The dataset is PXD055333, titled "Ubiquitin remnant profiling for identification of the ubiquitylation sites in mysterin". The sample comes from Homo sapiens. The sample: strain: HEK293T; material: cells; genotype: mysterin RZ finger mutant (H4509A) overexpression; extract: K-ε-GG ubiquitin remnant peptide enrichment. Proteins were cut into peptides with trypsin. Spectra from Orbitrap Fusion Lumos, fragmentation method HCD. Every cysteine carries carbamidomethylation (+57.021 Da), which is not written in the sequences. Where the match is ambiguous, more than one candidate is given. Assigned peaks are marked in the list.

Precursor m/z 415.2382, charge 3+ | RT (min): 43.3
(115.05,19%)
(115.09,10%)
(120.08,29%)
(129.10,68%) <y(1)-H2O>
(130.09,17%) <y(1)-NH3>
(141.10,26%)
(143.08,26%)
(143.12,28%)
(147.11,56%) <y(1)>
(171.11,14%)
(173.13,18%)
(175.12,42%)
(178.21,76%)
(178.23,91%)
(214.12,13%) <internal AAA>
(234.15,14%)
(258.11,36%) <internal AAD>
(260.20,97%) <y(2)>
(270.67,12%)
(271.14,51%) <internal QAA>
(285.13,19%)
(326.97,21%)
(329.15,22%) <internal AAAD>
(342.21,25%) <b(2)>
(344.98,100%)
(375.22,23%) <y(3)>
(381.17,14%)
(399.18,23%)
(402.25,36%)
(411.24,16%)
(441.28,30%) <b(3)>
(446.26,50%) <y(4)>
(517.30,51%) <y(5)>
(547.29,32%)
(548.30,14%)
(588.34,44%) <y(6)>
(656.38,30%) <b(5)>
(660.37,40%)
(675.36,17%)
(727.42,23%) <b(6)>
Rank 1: VK[+114.0429]VSQAAADLK, very strong, 99%
Elemental formula: C53H94N16O18
Monoisotopic mass: 1242.6932 Da
Mass error: -0.3 ppm
Matched intensity: 46%
Bond coverage: 8 of 10
Precursor neutral mass: 1242.693 Da
Order taken from the database: V1-K2, S4-Q5